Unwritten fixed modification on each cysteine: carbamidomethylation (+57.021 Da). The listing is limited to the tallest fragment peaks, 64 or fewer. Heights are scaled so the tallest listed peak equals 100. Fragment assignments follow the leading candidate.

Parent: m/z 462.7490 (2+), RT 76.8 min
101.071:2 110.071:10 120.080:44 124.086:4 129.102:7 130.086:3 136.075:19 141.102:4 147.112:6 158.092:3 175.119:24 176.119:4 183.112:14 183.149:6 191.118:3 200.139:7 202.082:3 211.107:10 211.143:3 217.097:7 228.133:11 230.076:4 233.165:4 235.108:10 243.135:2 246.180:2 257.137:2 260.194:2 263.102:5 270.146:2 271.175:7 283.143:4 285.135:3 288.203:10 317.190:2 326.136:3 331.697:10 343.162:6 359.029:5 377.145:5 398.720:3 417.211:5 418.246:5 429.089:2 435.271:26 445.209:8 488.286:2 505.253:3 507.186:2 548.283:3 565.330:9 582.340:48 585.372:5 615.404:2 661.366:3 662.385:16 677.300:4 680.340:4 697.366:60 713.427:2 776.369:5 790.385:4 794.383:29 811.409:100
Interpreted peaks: immonium F 120.080, y1-NH3 158.092, y1 175.119, a2 200.139, int(ND-CO) 202.082, b2-NH3 211.107, b2 228.133, int(ND) 230.076, int(DF-CO) 235.108, int(DF) 263.102, y2-NH3 271.175, y2 288.203, b3-NH3 326.136, b3 343.162, int(NDF) 377.145, y3-NH3 418.246, y3 435.271, y4 582.340, y5-NH3 680.340, y5 697.366, y6-NH3 794.383, y6 811.409
Candidate peptides:
* INDFFLR 99%
Mass error: -3.3 ppm | Matched intensity: 67% | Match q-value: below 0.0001 | Protein's organism: Homo sapiens | Observed mass: 923.483 Da

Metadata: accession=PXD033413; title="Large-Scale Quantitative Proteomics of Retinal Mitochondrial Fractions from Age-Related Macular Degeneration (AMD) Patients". Sampled organism(s): Homo sapiens. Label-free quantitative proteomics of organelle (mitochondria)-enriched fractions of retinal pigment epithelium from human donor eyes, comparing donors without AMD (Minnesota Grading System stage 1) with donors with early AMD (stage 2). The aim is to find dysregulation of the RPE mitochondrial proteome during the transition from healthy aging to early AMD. The sample: material: retinal pigment epithelium, organelle-enriched fraction; clinical group: early AMD (Minnesota Grading System stage 2). The peptides come from proteins digested with trypsin. MS used: Orbitrap Fusion Lumos.